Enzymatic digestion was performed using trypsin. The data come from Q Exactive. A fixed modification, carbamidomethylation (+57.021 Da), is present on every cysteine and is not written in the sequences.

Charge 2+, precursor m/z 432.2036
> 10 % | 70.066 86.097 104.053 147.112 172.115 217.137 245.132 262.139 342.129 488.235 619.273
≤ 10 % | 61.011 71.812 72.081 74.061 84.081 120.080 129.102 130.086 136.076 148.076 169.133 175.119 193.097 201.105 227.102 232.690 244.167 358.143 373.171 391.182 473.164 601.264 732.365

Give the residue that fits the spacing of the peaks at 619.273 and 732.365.
The separation is 113.092, consistent with leucine or isoleucine (L/I) at residue mass 113.084.

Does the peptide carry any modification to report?
No modifications to list.

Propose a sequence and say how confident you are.
1. MLMPEDK (0.99)

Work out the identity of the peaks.
70.066 = imm. P | 84.081 = imm. K-NH3 | 86.097 = imm. L/I | 104.053 = imm. M | 129.102 = y1-H2O | 130.086 = y1-NH3 | 147.112 = y1 | 217.137 = a2 | 227.102 = int. PE | 245.132 = b2 | 262.139 = y2 | 342.129 = int. PED | 358.143 = int. MPE | 373.171 = y3-H2O | 391.182 = y3 | 488.235 = y4 | 601.264 = y5-H2O | 619.273 = y5 | 732.365 = y6

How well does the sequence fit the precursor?
Calculated m/z: 432.2037; error: -0.2 ppm.

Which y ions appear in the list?
y1, y2, y3, y4, y5 and y6.

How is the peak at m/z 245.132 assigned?
Peak m/z 245.132 -> b2: the first 2 residues (ML), charge 1+.

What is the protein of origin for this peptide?
RNA polymerase sigma factor RpoD (rpoD, P00579), residues 487 to 493.